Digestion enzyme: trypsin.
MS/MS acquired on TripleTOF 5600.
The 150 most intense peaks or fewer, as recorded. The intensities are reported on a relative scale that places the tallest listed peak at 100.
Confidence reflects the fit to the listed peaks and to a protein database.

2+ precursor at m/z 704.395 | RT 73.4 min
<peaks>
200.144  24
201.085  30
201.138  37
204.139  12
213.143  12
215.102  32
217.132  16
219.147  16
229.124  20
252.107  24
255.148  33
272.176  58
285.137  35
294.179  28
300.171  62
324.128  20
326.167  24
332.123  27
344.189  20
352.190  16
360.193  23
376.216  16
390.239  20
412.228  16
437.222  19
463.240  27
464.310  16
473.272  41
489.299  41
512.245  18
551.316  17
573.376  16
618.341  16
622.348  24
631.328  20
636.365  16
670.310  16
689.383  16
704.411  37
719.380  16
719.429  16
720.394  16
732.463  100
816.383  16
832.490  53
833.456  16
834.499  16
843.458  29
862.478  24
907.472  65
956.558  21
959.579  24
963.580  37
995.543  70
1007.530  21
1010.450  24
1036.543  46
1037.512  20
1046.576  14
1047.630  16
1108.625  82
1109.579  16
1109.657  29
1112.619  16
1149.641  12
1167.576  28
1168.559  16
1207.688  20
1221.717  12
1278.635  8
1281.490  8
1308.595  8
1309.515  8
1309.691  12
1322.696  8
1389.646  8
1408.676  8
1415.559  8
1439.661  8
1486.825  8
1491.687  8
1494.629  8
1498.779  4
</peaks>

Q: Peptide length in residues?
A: 11 residues.

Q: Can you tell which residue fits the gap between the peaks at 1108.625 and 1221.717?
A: The interval measures 113.092 and matches leucine or isoleucine (L/I), residue mass 113.084.

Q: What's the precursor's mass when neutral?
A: 1406.775 Da = 2 × (m/z − 1.00728).

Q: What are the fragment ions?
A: {"376.216": "y3 +QTK", "489.299": "y4 +I", "618.341": "y5 +E", "719.380": "y6 +T", "360.193": "y6 2+", "832.490": "y7 +L", "995.543": "y8 +Y", "1108.625": "y9 +L", "1221.717": "y10 +L", "300.171": "b2 +WL", "272.176": "a2", "390.239": "int. LLY"}

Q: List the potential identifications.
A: WLLYLTEIQTK, very strong, 99%